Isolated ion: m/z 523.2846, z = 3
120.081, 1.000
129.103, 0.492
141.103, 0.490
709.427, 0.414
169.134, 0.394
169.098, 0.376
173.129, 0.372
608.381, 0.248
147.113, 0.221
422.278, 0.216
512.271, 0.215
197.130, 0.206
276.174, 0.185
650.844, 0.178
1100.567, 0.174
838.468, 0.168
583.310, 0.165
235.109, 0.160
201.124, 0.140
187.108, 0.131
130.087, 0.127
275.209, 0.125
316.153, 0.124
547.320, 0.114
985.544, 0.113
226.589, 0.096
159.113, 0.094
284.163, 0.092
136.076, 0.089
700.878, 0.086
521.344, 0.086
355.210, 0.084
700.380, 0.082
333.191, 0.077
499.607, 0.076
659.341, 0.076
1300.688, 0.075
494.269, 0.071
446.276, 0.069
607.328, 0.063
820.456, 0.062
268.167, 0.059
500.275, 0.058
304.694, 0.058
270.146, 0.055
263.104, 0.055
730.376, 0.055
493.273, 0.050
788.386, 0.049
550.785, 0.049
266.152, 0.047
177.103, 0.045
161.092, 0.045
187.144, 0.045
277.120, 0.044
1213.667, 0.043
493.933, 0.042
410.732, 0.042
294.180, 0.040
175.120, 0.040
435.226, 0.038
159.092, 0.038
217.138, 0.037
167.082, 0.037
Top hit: APVSLDFETSVFKK (confidence 99%)
PTMs: none | Molecular formula: C73H114N16O22 | Monoisotopic mass: 1566.8294 Da | Precursor error: +1.7 ppm | Explained intensity: 87% | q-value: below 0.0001 | Source protein: Ketol-acid reductoisomerase, chloroplastic (At3g58610, Q05758) | Protein positions: 76-89
Annotated peaks: y1 at 147.11, y2 at 275.21, y3 at 422.28, y4 at 521.34, y5 at 608.38, y5²⁺ at 304.69, y6 at 709.43, y7 at 838.47, y8 at 985.54, y8²⁺ at 493.27, y9 at 1100.57, y9²⁺ at 550.79, y10²⁺ at 607.33, y11 at 1300.69, y11²⁺ at 650.84, y12²⁺ at 700.38, y13³⁺ at 499.61, b2 at 169.10, b3 at 268.17, b6 at 583.31, b7 at 730.38, y1-H2O at 129.10, y1-NH3 at 130.09, y7-H2O at 820.46, y7-H2O²⁺ at 410.73, a2 at 141.10, int(VS-CO) at 159.11, int(PV-CO) at 169.13, int(SL-CO) at 173.13, int(VS) at 187.11, int(PV) at 197.13, int(SL) at 201.12, int(DF-CO) at 235.11, int(DF) at 263.10, int(PVS-H2O) at 266.15, int(FK) at 276.17, int(FE) at 277.12, int(PVS) at 284.16, int(SLD) at 316.15, int(TSVF) at 435.23, int(PVSLD) at 512.27, int(PVSLDF) at 659.34, imm(F) at 120.08, y12²⁺+i at 700.88

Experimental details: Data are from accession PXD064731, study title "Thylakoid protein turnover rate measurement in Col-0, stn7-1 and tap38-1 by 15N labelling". The sample material stems from Arabidopsis thaliana. The study asks how state transitions affect thylakoid protein turnover in Arabidopsis. In vivo 15N labelling was used to measure turnover rates in wild type Col-0 and in stn7-1 and tap38-1 knockout mutants, which are locked in State I and State II respectively. Only two wild-type runs, at labelling time points T0 and T1, are present here. Sample details: strain: Col-0; genotype: wild type; treatment: 15N metabolic labelling. Proteins were digested with trypsin. The peptide ions were fragmented by HCD; the mass spectrometer was Orbitrap Exploris 240.